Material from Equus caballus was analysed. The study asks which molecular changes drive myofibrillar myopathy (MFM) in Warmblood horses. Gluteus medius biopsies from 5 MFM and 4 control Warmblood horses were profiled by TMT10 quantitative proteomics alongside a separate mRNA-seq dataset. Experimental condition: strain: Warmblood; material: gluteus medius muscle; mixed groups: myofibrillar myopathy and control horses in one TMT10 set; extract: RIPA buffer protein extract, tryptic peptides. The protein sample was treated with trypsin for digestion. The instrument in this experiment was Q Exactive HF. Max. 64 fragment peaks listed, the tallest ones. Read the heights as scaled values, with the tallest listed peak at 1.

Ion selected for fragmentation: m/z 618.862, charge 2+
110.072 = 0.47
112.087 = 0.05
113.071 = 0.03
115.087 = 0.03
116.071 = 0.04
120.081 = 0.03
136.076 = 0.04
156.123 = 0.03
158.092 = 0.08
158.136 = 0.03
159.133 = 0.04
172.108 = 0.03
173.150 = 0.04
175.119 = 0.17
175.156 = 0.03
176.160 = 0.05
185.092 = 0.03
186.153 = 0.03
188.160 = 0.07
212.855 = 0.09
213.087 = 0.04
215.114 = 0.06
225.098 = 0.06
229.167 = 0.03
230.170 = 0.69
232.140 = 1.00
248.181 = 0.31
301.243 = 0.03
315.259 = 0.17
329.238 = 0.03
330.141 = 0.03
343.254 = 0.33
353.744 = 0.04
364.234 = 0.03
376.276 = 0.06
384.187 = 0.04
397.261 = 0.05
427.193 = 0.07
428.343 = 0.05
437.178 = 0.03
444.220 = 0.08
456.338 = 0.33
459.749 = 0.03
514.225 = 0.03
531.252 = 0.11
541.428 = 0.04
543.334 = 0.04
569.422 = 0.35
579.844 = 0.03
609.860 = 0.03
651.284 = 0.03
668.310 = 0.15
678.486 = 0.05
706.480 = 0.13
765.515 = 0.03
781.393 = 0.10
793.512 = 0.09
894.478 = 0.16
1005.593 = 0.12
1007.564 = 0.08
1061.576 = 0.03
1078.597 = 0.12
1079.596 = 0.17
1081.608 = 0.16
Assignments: y1 +R 175.119, y2 +G 232.140, y4 +PD 444.220, y5 +S 531.252, y6 +H 668.310, y7 +L 781.393, y8 +L 894.478, b1 +(tmt)-L 343.254, b2 +L 456.338, b3 +L 569.422, b4 +H 706.480, b4(2+) 353.744, b5 +S 793.512, b5(2+) 397.261, b7 +PD 1005.593, y1-NH3 158.092, y2-NH3 215.114, y3-NH3 330.141, y4-NH3 427.193, y5-NH3 514.225, y6-NH3 651.284, a1 315.259, a2 428.343, a3 541.428, a4 678.486, a5 765.515, prec-H2O(2+) 609.860, SP internal 185.092, PD internal 213.087, HS internal 225.098, LLH internal 364.234, HSPD internal 437.178, immonium H 110.072, immonium R-NH3 112.087, intact tag 230.170
Top hit: (tmt)-LLLHSPDGR
Est. probability: 99%
Could also be: none
PTMs: a TMT 6/10/11-plex tag on the N-terminus | Intensity explained: 75% | Bonds covered: 7 of 8 | Source protein: Sarcalumenin (SRL, F6WRB4) | Location: 67-75 | Organism: Equus caballus